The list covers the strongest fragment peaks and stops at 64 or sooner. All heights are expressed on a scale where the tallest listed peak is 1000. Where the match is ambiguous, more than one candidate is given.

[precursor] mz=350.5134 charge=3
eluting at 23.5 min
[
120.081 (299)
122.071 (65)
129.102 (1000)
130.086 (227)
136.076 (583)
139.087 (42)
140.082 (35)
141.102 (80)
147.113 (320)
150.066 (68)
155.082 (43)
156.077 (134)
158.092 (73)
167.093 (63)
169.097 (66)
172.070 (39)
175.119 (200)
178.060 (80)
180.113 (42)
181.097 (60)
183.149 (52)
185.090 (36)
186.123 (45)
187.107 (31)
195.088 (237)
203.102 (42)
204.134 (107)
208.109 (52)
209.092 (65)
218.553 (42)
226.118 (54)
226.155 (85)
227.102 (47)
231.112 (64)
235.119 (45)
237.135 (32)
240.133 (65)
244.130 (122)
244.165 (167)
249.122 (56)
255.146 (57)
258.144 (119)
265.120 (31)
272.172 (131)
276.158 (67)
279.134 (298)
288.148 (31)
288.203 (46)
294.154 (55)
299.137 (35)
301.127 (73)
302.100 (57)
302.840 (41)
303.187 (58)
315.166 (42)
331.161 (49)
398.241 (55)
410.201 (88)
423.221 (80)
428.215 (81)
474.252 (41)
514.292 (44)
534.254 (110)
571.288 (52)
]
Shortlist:
- KDPSAQFEK, probability 0.99
Precursor mass error: -0.5 ppm | Matched intensity: 39% | Backbone bonds with an ion: 5 of 8 | Precursor neutral mass: 1048.518 Da
Explained peaks:
[
120.081 (299) (F immonium)
122.071 (65) (unknown)
129.102 (1000) (y1-H2O)
130.086 (227) (y1-NH3)
136.076 (583) (unknown)
139.087 (42) (unknown)
140.082 (35) (unknown)
141.102 (80) (unknown)
147.113 (320) (y1)
150.066 (68) (unknown)
155.082 (43) (unknown)
156.077 (134) (unknown)
158.092 (73) (unknown)
167.093 (63) (unknown)
169.097 (66) (unknown)
172.070 (39) (unknown)
175.119 (200) (unknown)
178.060 (80) (unknown)
180.113 (42) (unknown)
181.097 (60) (unknown)
183.149 (52) (unknown)
185.090 (36) (unknown)
186.123 (45) (unknown)
187.107 (31) (unknown)
195.088 (237) (unknown)
203.102 (42) (unknown)
204.134 (107) (unknown)
208.109 (52) (unknown)
209.092 (65) (unknown)
218.553 (42) (unknown)
226.118 (54) (b2-H2O)
226.155 (85) (unknown)
227.102 (47) (b2-NH3)
231.112 (64) (unknown)
235.119 (45) (unknown)
237.135 (32) (unknown)
240.133 (65) (unknown)
244.130 (122) (b2)
244.165 (167) (unknown)
249.122 (56) (unknown)
255.146 (57) (unknown)
258.144 (119) (y2-H2O)
265.120 (31) (unknown)
272.172 (131) (unknown)
276.158 (67) (y2)
279.134 (298) (unknown)
288.148 (31) (unknown)
288.203 (46) (unknown)
294.154 (55) (unknown)
299.137 (35) (unknown)
301.127 (73) (unknown)
302.100 (57) (unknown)
302.840 (41) (unknown)
303.187 (58) (unknown)
315.166 (42) (unknown)
331.161 (49) (unknown)
398.241 (55) (unknown)
410.201 (88) (b4-H2O)
423.221 (80) (y3)
428.215 (81) (b4)
474.252 (41) (unknown)
514.292 (44) (unknown)
534.254 (110) (y4-NH3)
571.288 (52) (unknown)
]

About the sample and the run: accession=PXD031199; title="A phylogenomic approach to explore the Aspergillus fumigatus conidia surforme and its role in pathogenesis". Sample details: material: conidial surface peptides (trypsin shaving); medium: potato dextrose agar. Proteins were digested with trypsin. The instrument was Q Exactive HF.